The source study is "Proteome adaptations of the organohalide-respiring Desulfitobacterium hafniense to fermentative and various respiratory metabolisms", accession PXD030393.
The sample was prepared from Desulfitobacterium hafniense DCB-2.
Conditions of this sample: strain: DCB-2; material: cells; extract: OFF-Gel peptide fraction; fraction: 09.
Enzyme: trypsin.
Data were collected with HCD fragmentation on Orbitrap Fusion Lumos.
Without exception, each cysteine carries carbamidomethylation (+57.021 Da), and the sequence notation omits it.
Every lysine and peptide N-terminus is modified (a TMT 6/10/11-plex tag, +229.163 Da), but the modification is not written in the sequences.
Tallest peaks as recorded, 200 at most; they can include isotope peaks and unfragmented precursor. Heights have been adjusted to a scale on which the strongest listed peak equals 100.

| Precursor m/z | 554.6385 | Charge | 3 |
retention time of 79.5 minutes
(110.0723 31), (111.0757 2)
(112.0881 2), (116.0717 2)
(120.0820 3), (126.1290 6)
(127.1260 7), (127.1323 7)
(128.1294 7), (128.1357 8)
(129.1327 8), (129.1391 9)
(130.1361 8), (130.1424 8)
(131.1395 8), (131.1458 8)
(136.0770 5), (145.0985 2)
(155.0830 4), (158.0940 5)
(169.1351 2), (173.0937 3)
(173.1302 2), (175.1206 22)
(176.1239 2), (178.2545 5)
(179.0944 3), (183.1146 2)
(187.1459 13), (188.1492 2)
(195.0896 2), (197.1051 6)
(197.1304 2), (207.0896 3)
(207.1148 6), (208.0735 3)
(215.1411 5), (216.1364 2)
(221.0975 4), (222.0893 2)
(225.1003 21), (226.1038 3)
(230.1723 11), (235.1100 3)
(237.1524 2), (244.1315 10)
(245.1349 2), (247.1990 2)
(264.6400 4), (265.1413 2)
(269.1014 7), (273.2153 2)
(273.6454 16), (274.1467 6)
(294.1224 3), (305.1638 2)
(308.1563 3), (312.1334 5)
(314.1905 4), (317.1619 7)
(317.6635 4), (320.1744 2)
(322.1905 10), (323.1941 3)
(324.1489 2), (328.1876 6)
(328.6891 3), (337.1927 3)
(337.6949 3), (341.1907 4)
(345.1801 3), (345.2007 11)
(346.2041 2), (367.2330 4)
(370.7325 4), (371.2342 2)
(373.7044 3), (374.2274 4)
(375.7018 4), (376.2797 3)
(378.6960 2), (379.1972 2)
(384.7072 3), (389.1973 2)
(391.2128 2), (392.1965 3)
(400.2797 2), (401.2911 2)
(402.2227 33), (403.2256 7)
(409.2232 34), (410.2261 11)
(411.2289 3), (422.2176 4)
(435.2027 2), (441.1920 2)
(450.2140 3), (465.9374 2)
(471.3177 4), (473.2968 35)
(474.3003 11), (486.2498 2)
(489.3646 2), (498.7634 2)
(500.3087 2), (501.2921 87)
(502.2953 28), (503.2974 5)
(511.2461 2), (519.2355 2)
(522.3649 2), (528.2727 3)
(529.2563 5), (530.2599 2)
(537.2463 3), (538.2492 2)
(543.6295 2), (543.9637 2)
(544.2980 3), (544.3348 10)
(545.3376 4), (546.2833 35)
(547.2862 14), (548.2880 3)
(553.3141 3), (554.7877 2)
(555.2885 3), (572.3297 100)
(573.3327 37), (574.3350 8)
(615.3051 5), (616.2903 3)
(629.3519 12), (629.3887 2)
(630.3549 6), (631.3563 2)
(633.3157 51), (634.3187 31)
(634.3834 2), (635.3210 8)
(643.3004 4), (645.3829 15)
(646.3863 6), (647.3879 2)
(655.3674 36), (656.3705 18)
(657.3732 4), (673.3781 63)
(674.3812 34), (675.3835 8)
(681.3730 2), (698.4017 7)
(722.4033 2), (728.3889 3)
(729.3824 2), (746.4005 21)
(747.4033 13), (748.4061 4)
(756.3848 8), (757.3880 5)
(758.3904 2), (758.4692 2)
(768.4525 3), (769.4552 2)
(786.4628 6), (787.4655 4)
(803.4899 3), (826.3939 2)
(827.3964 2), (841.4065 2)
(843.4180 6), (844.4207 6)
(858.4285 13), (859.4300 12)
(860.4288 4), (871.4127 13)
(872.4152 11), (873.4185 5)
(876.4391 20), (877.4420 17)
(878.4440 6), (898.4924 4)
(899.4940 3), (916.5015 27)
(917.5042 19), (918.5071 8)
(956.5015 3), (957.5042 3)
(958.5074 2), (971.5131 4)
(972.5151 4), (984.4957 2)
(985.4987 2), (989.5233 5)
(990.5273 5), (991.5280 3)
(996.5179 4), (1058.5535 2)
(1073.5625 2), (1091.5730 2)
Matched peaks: no assignments
ID: no reliable match